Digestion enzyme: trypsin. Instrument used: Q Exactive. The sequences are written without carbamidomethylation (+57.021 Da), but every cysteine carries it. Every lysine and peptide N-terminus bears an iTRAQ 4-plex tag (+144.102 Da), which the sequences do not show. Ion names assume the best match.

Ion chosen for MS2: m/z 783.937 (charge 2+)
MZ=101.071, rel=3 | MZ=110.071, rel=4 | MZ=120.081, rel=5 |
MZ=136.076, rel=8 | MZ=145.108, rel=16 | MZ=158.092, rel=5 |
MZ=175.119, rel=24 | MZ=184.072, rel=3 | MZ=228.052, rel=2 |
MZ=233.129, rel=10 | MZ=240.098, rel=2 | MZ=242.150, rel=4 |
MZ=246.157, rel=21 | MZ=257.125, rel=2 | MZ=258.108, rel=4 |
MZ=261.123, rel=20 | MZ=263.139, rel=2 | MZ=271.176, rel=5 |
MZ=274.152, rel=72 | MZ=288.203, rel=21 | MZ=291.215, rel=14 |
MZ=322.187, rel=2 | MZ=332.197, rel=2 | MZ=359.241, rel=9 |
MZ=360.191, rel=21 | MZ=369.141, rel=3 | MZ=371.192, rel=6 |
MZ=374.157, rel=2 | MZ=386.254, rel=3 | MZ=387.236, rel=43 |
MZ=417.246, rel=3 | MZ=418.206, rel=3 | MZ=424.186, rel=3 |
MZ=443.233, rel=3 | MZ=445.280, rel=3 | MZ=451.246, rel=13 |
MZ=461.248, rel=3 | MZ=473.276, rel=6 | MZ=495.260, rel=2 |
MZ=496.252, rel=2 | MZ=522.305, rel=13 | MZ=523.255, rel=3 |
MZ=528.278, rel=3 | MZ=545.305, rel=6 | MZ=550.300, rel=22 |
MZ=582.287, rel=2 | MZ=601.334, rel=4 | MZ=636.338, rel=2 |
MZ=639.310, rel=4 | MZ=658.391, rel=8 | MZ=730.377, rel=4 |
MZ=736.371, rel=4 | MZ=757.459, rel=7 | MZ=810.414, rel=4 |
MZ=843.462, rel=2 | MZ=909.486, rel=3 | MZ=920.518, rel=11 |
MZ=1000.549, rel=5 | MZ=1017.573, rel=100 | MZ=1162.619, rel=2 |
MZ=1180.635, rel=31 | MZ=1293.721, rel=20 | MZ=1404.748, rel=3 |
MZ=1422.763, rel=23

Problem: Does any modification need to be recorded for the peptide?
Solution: None.

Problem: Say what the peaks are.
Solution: 101.071 is imm. Q | 136.076 is imm. Y | 145.108 is intact tag | 158.092 is y1-NH3 | 175.119 is y1 | 233.129 is internal-YP-CO | 240.098 is internal-QE-H2O | 242.150 is internal-IQ | 246.157 is a1 | 258.108 is internal-QE | 261.123 is internal-YP | 263.139 is internal-YV | 271.176 is y2-NH3 | 274.152 is b1 | 288.203 is y2 | 359.241 is a2 | 360.191 is internal-PYV | 371.192 is internal-IQE | 387.236 is b2 | 417.246 is y3 | 424.186 is internal-YPY | 473.276 is internal-PYVI | 522.305 is a3 | 523.255 is internal-YPYV | 528.278 is y4-NH3 | 545.305 is y4 | 550.300 is b3 | 601.334 is internal-PYVIQ | 658.391 is y5 | 730.377 is internal-PYVIQE | 757.459 is y6 | 810.414 is b5 | 909.486 is b6 | 920.518 is y7 | 1000.549 is y8-NH3 | 1017.573 is y8 | 1162.619 is y9-H2O | 1180.635 is y9 | 1293.721 is y10

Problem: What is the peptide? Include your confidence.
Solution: EIYPYVIQELR (confidence 99%)

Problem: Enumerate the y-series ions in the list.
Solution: y1, y2, y3, y4, y5, y6, y7, y8, y9 and y10.

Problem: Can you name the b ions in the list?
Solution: b1, b2, b3, b5 and b6.

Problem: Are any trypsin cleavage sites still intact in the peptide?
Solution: None.

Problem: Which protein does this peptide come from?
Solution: Cytochrome c oxidase subunit 5A, mitochondrial (Cox5a, P12787), residues 117 to 127.